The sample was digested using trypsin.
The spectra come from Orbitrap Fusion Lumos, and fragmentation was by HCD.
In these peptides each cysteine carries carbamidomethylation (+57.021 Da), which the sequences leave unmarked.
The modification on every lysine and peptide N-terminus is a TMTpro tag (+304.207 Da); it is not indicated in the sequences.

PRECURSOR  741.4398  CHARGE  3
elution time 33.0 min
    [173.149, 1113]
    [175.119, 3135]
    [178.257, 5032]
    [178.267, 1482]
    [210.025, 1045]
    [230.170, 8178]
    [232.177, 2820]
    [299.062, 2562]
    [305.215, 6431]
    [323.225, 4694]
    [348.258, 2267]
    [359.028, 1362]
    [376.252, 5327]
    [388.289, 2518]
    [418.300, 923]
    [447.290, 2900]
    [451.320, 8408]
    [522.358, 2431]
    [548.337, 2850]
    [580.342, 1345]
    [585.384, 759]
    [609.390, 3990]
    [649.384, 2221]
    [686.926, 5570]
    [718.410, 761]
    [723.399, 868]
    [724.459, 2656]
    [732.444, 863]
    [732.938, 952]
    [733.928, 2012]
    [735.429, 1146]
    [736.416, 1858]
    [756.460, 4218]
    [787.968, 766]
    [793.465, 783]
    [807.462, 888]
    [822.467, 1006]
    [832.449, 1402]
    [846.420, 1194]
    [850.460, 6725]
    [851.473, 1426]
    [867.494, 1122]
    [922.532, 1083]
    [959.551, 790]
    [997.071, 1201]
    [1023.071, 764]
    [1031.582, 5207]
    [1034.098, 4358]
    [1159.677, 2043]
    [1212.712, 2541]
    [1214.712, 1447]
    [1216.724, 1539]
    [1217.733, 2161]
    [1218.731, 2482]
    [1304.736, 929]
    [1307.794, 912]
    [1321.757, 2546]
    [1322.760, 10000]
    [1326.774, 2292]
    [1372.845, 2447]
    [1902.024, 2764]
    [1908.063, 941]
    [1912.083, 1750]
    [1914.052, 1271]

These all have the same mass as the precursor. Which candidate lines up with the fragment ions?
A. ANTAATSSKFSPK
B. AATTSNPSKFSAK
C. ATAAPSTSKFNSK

Candidate B: AATTSNPSKFSAK. b and y ion matches: 2 for A, 14 for B and 3 for C.

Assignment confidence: 99%
What each peak is: 451.320 y1+, 522.358 y2+, 609.390 y3+, 756.460 y4+, 1372.845 y7+, 686.926 y7++, 376.252 b1+, 447.290 b2+, 548.337 b3+, 649.384 b4+, 736.416 b5+, 850.460 b6+, 733.928 b9++, 807.462 b10++, 718.410 b5-H2O+, 832.449 b6-H2O+, 348.258 a1+, 822.467 a6+, 735.429 parent-H2O+++, 922.532 PSKFSA internal, 305.215 tag ion